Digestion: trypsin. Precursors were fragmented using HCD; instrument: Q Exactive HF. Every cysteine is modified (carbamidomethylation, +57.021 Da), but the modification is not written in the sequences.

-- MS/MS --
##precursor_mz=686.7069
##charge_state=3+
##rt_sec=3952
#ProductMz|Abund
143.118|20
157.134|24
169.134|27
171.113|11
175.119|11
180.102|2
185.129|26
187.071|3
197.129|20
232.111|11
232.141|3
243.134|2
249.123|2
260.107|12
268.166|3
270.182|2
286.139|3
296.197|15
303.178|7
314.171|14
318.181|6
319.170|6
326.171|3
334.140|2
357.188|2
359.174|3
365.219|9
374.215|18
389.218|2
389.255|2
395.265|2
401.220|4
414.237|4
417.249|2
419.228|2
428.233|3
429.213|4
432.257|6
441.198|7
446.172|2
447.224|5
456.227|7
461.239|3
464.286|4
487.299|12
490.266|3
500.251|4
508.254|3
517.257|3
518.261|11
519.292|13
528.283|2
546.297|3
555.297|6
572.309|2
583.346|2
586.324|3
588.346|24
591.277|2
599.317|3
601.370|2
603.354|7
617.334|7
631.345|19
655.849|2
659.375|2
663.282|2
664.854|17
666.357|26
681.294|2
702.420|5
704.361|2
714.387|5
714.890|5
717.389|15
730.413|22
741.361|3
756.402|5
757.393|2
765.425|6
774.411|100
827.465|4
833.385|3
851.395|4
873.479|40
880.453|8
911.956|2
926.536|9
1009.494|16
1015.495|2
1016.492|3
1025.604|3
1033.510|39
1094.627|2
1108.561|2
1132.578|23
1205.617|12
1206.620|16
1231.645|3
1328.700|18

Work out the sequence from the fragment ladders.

Since the precursor at m/z 686.7069 has charge 3+, its neutral mass is 2057.099 Da.

y-ion series, C-terminus onward, starting at 19.018 (water plus a proton):
y1 175.119: +156.101 = R
y2 303.178: +128.059 = Q
y3 374.215: +71.037 = A
y4 487.299: +113.084 = L/I
y5 588.346: +101.047 = T
y6 717.389: +129.043 = E
y7 774.411: +57.022 = G
y8 873.479: +99.068 = V
y9 1033.510: +160.031 = C(+57.02)
y10 1132.578: +99.068 = V
y11 1231.645: +99.067 = V
y12 1328.700: +97.055 = P
Step from the final y ion to the whole peptide (MH+): 729.41 = unidentified residues

b ions, from the N-terminus, starting at a proton (1.007):
b2 185.129: +184.122 = a mass that would fit A + L/I
b3 314.171: +129.042 = E
b4 461.239: +147.068 = F
b5 518.261: +57.022 = G
b6 631.345: +113.084 = L/I
b7 730.413: +99.068 = V
b8 827.465: +97.052 = P
b9 926.536: +99.071 = V
b10 1025.604: +99.068 = V

The steps fix [184.122]EFGLVPVVCVGETLAQR, where a mass stands for residues that they leave open. Each L may be isoleucine.

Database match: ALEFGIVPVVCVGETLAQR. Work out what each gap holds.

184.122 Da is AL, whose residues add up to 184.121.
Its calculated mass is 2057.098 Da, and the precursor gives 2057.099.

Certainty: very strong, 99%
Interpreted peaks:
- y1 +R, 175.119
- y2 +Q, 303.178
- y3 +A, 374.215
- y4 +L, 487.299
- y5 +T, 588.346
- y6 +E, 717.389
- y7 +G, 774.411
- y8 +V, 873.479
- y9 +C, 1033.510
- y9^2, 517.257
- y10 +V, 1132.578
- y11 +V, 1231.645
- y12 +P, 1328.700
- y12^2, 664.854
- y13^2 +V, 714.387
- b2 +AL, 185.129
- b3 +E, 314.171
- b4 +F, 461.239
- b5 +G, 518.261
- b6 +I, 631.345
- b7 +V, 730.413
- b8 +P, 827.465
- b9 +V, 926.536
- b10 +V, 1025.604
- y3-NH3, 357.188
- y7-H2O, 756.402
- y9-H2O, 1015.495
- y9-NH3, 1016.492
- y9-H2O^2, 508.254
- y12-H2O^2, 655.849
- b5-H2O, 500.251
- a2, 157.134
- a5, 490.266
- a6, 603.354
- a7, 702.420
- int(GI-CO), 143.118
- int(VP-CO), 169.134
- int(GI), 171.113
- int(GE), 187.071
- int(VP), 197.129
- int(VC-CO), 232.111
- int(LE), 243.134
- int(VC), 260.107
- int(GIV), 270.182
- int(VGE), 286.139
- int(VPV), 296.197
- int(FGI), 318.181
- int(EFG), 334.140
- int(VVC), 359.174
- int(VPVV), 395.265
- int(TLAQ), 414.237
- int(FGIV), 417.249
- int(CVGE), 446.172
- int(LEFG), 447.224
- int(PVVC), 456.227
- int(PVVCV), 555.297
- y13^2+i, 714.890